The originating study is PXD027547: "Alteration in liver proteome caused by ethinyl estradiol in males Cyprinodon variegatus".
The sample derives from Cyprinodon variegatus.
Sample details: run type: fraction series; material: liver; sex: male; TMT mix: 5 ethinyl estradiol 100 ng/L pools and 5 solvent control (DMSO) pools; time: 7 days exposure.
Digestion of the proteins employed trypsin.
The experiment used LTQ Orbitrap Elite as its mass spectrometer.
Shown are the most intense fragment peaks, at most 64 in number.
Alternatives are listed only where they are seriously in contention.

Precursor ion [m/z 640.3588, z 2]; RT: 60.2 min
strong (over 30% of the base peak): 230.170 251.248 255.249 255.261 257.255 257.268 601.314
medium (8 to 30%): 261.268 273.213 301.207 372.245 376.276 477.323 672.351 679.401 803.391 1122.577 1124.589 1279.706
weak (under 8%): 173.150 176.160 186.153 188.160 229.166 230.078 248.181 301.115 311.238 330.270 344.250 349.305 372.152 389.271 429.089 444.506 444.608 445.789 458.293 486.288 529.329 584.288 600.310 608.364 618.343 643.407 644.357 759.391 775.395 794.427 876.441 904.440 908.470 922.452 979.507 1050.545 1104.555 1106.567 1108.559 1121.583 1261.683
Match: [+229.1629]-AANDAMTK[+229.1629]
Confidence in the match: 0.99
Modifications: a TMT 6/10/11-plex tag on the N-terminus and a TMT 6/10/11-plex tag on K8; Molecular formula: C48[13C]8H96N12[15N]2O17S; Theoretical neutral mass: 1278.7008 Da; Share of listed intensity explained: 37%; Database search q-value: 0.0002; Taxon: Cyprinodon variegatus; Measured neutral mass: 1278.703 Da; Residues the ladder does not order: none
Matched peaks:
| m/z | ion |
|---|---|
| 230.170 | intact tag |
| 273.213 | a1 |
| 301.115 | AND internal |
| 301.207 | b1 |
| 344.250 | a2 |
| 372.152 | ANDA internal |
| 372.245 | b2 |
| 376.276 | y1 |
| 458.293 | a3 |
| 477.323 | y2 |
| 486.288 | b3 |
| 584.288 | b4-NH3 |
| 601.314 | b4 |
| 608.364 | y3 |
| 644.357 | a5 |
| 672.351 | b5 |
| 679.401 | y4 |
| 775.395 | a6 |
| 794.427 | y5 |
| 803.391 | b6 |
| 876.441 | a7 |
| 904.440 | b7 |
| 908.470 | y6 |
| 979.507 | y7 |
| 1279.706 | precursor |